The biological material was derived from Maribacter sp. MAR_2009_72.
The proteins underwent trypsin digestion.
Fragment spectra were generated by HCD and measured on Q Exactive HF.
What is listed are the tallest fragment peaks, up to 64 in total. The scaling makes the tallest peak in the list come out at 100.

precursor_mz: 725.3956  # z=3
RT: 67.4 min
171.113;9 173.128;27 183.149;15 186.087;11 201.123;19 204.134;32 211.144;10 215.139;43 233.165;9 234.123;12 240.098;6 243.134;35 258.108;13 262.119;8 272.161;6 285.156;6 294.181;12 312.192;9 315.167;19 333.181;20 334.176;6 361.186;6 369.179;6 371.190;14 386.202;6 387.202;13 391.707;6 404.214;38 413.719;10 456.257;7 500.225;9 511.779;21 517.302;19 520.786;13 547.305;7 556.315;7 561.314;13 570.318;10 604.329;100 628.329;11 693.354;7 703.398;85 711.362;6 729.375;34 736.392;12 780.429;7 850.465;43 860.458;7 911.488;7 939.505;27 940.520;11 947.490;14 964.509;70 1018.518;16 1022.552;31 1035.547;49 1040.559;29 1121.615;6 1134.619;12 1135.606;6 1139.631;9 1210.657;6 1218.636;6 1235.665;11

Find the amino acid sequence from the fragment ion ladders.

From precursor m/z 725.3956 and charge 3+, the neutral mass comes to 2173.165 Da.

y ladder (C-terminus first), start = water + proton (19.018):
y2 204.134: +185.116 = a gap that fits G + K (order open)
y3 333.181: +129.047 = E
y4 404.214: +71.033 = A
y5 517.302: +113.088 = L/I
y6 604.329: +87.027 = S
y7 703.398: +99.069 = V
y8 850.465: +147.067 = F
y9 964.509: +114.044 = N
y10 1035.547: +71.038 = A
y11 1134.619: +99.072 = V
y12 1235.665: +101.046 = T
MH+ exceeds the last y ion by 938.51, corresponding to a gap that this step does not resolve

Series: b; read from: N-terminus; start: a proton (1.007):
b2 243.134: +242.127 = a gap that fits E + L/I, or K + N (order open)
b3 371.190: +128.056 = Q
b5 628.329: +257.139 = a gap that fits E + K, or R + T (order open)
b6 729.375: +101.046 = T
b8 939.505: +210.130 = a gap that fits L/I + P (order open)
b9 1040.559: +101.054 = T
b10 1139.631: +99.072 = V
b11 1210.657: +71.026 = A

Putting the steps together: [242.127 Da]Q[257.139 Da]T[210.130 Da]TVANFVSLAE[185.116 Da]. This is not a full sequence. Any L could be I.

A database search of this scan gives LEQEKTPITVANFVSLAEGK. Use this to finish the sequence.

The gap of 242.127 is LE, calculated 242.127.
The gap of 257.139 is EK, calculated 257.138.
The gap of 210.130 is PI, calculated 210.137.
The gap of 185.116 is GK, calculated 185.116.
Peptide mass: 2173.163 Da (calculated).

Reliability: confident
Ions assigned: [(171.11, "internal VA"), (173.13, "internal TV-CO"), (183.15, "internal PI-CO"), (186.09, "internal AN"), (201.12, "internal TV"), (204.13, "y2"), (211.14, "internal PI"), (215.14, "a2"), (234.12, "internal NF-CO"), (240.10, "internal EQ-H2O"), (243.13, "b2"), (258.11, "internal EQ"), (262.12, "internal NF"), (272.16, "internal TVA"), (285.16, "internal VAN"), (294.18, "internal TPI-H2O"), (312.19, "internal TPI"), (315.17, "y3-H2O"), (333.18, "y3"), (334.18, "internal FVS"), (361.19, "internal NFV"), (371.19, "b3"), (386.20, "y4-H2O"), (404.21, "y4"), (413.72, "b7²⁺"), (511.78, "b9-H2O²⁺"), (517.30, "y5"), (520.79, "b9²⁺"), (561.31, "b10-H2O²⁺"), (570.32, "b10²⁺"), (604.33, "y6"), (628.33, "b5"), (703.40, "y7"), (711.36, "b6-H2O"), (729.38, "b6"), (736.39, "b13²⁺"), (850.47, "y8"), (939.51, "b8"), (947.49, "y9-NH3"), (964.51, "y9"), (1018.52, "y10-NH3"), (1022.55, "b9-H2O"), (1035.55, "y10"), (1040.56, "b9"), (1121.62, "b10-H2O"), (1134.62, "y11"), (1139.63, "b10"), (1210.66, "b11"), (1218.64, "y12-NH3"), (1235.67, "y12")]